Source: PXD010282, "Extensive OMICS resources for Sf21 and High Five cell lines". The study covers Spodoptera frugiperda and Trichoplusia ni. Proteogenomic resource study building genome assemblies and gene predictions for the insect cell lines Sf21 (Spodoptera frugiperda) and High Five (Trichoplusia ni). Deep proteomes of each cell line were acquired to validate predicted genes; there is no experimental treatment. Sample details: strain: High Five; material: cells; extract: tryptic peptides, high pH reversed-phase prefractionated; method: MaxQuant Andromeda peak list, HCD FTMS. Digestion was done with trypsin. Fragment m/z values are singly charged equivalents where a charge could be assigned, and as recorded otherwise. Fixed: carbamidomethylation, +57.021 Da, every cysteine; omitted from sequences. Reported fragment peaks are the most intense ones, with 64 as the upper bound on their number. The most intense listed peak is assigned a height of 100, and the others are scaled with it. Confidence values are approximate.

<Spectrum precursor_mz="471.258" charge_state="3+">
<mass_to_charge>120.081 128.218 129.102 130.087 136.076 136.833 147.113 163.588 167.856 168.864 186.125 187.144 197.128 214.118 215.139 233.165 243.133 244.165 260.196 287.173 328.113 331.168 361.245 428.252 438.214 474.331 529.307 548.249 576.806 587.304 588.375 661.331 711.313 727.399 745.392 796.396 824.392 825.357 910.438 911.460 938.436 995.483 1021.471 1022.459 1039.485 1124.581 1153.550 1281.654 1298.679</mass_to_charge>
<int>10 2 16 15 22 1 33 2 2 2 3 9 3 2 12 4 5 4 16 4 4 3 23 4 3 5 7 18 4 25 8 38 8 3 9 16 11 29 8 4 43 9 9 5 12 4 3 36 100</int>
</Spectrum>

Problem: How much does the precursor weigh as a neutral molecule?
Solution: It comes to 1410.752 Da, via (m/z − 1.00728) × 3.

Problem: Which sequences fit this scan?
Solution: IFREDYNITIK [99%]

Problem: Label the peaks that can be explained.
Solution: 147.113 y1 | 260.196 y2 | 361.245 y3 | 474.331 y4 | 588.375 y5 | 1298.679 y10 | 661.331 b5 | 331.168 b5²⁺ | 824.392 b6 | 938.436 b7 | 129.102 y1-H2O | 130.087 y1-NH3 | 1281.654 y10-NH3 | 233.165 a2 | 796.396 a6 | 910.438 a7 | 187.144 internal-IT-CO | 197.128 internal-IT-H2O | 215.139 internal-IT | 548.249 internal-FRED | 120.081 F immonium | 136.076 Y immonium